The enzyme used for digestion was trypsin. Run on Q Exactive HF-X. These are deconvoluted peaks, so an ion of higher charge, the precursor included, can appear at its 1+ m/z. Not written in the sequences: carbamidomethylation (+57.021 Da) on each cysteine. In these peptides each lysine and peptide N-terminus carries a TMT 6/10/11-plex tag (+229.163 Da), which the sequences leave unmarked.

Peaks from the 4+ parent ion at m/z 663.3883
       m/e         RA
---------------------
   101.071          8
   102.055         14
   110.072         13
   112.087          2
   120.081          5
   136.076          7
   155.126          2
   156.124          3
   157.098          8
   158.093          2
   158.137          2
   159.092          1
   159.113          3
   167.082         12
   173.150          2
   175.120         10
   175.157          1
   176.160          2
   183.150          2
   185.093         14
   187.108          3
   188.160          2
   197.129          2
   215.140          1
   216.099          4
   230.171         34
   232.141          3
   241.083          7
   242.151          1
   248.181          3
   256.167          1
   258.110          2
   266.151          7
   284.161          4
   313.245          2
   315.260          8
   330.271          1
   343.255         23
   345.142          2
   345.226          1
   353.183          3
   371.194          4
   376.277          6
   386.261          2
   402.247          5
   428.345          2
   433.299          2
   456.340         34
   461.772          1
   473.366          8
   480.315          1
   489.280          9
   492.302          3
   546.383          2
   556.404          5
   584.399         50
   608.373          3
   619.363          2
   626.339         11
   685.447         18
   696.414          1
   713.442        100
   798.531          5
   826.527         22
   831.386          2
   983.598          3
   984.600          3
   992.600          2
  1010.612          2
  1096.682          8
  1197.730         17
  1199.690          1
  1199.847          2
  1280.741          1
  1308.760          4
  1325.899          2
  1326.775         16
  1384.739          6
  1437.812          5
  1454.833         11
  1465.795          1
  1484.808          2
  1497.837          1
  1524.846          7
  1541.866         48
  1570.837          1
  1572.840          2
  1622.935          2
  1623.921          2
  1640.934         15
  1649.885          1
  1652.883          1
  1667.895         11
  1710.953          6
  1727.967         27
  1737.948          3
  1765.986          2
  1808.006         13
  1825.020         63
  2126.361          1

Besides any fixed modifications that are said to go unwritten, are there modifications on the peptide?
No, there is none to report.

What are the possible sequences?
ILQELPSVSQETLKHSGIGR
Confidence: 0.99

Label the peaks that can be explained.
y1 (175.120) | y2 (232.141) | y3 (345.226) | y4 (402.247) | y5 (489.280) | y6 (626.339) | y7 (983.598) | y7++ (492.302) | y8 (1096.682) | y9 (1197.730) | y10 (1326.775) | y11 (1454.833) | y12 (1541.866) | y13 (1640.934) | y14 (1727.967) | y15 (1825.020) | b1 (343.255) | b2 (456.340) | b3 (584.399) | b4 (713.442) | b5 (826.527) | b7 (1010.612) | y1-NH3 (158.093) | y10-H2O (1308.760) | y11-NH3 (1437.812) | y12-NH3 (1524.846) | y13-H2O (1622.935) | y13-NH3 (1623.921) | y14-NH3 (1710.953) | y15-NH3 (1808.006) | b4-NH3 (696.414) | b7-H2O (992.600) | a1 (315.260) | a2 (428.345) | a3 (556.404) | a4 (685.447) | a5 (798.531) | int. PS-CO (157.098) | int. SV-CO (159.113) | int. PS-H2O (167.082) | int. PS (185.093) | int. SV (187.108) | int. TL-H2O (197.129) | int. TL (215.140) | int. SQ (216.099) | int. LQ (242.151) | int. QE (258.110) | int. PSV-H2O (266.151) | int. PSV (284.161) | int. SQE (345.142) | int. LQE-H2O (353.183) | int. LQE (371.194) | Q immonium (101.071) | E immonium (102.055) | H immonium (110.072) | R-NH3 immonium (112.087) | tag ion (230.171) | y7 13C (984.600)

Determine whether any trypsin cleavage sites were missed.
Total missed: 1 (after K14).